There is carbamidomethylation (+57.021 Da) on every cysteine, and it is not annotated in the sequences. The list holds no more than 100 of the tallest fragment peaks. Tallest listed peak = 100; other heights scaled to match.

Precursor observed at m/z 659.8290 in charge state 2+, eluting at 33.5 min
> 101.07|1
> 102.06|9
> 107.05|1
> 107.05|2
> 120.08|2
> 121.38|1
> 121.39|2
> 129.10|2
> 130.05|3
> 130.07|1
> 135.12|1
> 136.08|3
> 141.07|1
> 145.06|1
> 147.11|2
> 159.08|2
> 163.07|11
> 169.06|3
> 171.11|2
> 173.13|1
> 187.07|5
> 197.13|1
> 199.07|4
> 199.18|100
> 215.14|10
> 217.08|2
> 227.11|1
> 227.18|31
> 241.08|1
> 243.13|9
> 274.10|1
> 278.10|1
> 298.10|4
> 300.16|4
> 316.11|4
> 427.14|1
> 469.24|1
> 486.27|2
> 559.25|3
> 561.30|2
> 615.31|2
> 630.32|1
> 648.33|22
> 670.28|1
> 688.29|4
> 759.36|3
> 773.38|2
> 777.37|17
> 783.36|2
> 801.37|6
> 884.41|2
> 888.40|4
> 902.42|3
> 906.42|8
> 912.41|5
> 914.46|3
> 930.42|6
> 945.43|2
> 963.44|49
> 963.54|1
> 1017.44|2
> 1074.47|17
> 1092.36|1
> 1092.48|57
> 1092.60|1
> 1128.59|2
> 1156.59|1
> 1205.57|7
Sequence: LLEGEESRLESG
Conf.: 99%
Mods: none
Molecular formula: C54H91N15O23
Bonds covered: 9 of 11
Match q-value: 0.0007
From protein: Keratin, type II cytoskeletal 8 (Krt8, P11679)
Location: 400-411
Measured neutral mass: 1317.643 Da
Cleavage: one end was not made by the enzyme
Stretches of unproven order: L9-E10, S11-G12
Fragment ions: immonium E at 102.06 | y2-H2O at 145.06 | EG-CO internal at 159.08 | y2 at 163.07 | EG-H2O internal at 169.06 | EG internal at 187.07 | ES-H2O internal at 199.07 | a2 at 199.18 | LE-CO internal at 215.14 | ES internal at 217.08 | b2 at 227.18 | LE internal at 243.13 | y3-H2O at 274.10 | EGE-H2O internal at 298.10 | LEG internal at 300.16 | EGE internal at 316.11 | ESRL internal at 486.27 | y5 at 561.30 | y6-H2O at 630.32 | y6 at 648.33 | y7-H2O at 759.36 | y7 at 777.37 | y8-H2O at 888.40 | y8 at 906.42 | b8 at 914.46 | y9-H2O at 945.43 | y9 at 963.44 | y10-H2O at 1074.47 | y10 at 1092.48 | a10 at 1128.59 | b10 at 1156.59 | y11 at 1205.57

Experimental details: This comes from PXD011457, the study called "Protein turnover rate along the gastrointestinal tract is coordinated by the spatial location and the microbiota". Organism: Mus musculus. Sample conditions: treatment: germ-free. The digestion used trypsin. Fragmentation by HCD.